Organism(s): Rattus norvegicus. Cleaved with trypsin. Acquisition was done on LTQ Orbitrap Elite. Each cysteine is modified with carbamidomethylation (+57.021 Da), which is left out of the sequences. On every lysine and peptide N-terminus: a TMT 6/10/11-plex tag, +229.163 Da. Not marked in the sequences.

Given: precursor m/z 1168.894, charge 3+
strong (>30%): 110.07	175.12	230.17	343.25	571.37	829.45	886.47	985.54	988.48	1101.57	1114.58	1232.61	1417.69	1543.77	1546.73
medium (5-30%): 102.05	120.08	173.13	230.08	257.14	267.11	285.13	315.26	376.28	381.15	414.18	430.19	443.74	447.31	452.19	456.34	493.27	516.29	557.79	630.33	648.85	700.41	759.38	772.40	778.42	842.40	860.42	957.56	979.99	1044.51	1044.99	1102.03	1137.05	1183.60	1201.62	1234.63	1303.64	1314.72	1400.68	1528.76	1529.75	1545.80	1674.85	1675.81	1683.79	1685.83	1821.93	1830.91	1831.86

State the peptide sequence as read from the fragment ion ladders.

The precursor, m/z 1168.894 with charge state 3+, has neutral mass 3503.660 Da.

y series, read from the C-terminus, beginning at water plus a proton (19.018):
y1 175.12: +156.10 = R
y 516.29: +341.17 = an unresolved gap
y 630.33: +114.04 = N
y 759.38: +129.05 = E
y 860.42: +101.04 = T
y 988.48: +128.06 = Q
y 1101.57: +113.09 = L/I
y 1232.61: +131.04 = M
y 1303.64: +71.03 = A
y 1417.69: +114.05 = N
y 1546.73: +129.04 = E
y 1683.79: +137.06 = H
Final y -> MH+: 1820.88 = an unresolved gap

The b-ion series, read from the N-terminus, with a start of 1.007 (one proton):
b1 343.25: +342.24 = L/I with the terminal +229.16
b2 456.34: +113.09 = L/I
b3 571.37: +115.03 = D
b4 700.41: +129.04 = E
b5 829.45: +129.04 = E
b6 886.47: +57.02 = G
b7 985.54: +99.07 = V
b8 1114.58: +129.04 = E
b9 1201.62: +87.04 = S
b 1543.77: +342.15 = an unresolved gap

From b 1543.77, y 1683.79 and the neutral mass: 278.11 = a gap that may be F + M (this step gives no order)

Combined: LLDEEGVES(342.15 Da)(278.11 Da)HENAMLQTEN(341.17 Da)R. These steps give only the mass of each gap. Read L as L or I.

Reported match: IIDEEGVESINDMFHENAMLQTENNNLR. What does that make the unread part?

342.15 Da is IND, whose residues add up to 342.154.
278.11 Da is MF, whose residues add up to 278.109.
341.17 Da is NNL, whose residues add up to 341.170.
Whole peptide: calculated 3503.650 Da, measured 3503.660.

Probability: 0.99
Marked peaks: [(102.05, "imm E"), (110.07, "imm H"), (120.08, "imm F"), (175.12, "y1"), (230.08, "int. ND"), (230.17, "whole tag"), (257.14, "int. FH-CO"), (267.11, "int. HE"), (285.13, "int. FH"), (315.26, "a1"), (343.25, "b1"), (381.15, "int. HEN"), (414.18, "int. FHE"), (430.19, "int. SIND"), (452.19, "int. HENA"), (456.34, "b2"), (516.29, "y4"), (571.37, "b3"), (630.33, "y5"), (700.41, "b4"), (759.38, "y6"), (829.45, "b5"), (842.40, "y14²⁺"), (860.42, "y7"), (886.47, "b6"), (985.54, "b7"), (988.48, "y8"), (1101.57, "y9"), (1114.58, "b8"), (1183.60, "b9-H2O"), (1201.62, "b9"), (1232.61, "y10"), (1303.64, "y11"), (1417.69, "y12"), (1543.77, "b12"), (1546.73, "y13"), (1683.79, "y14")]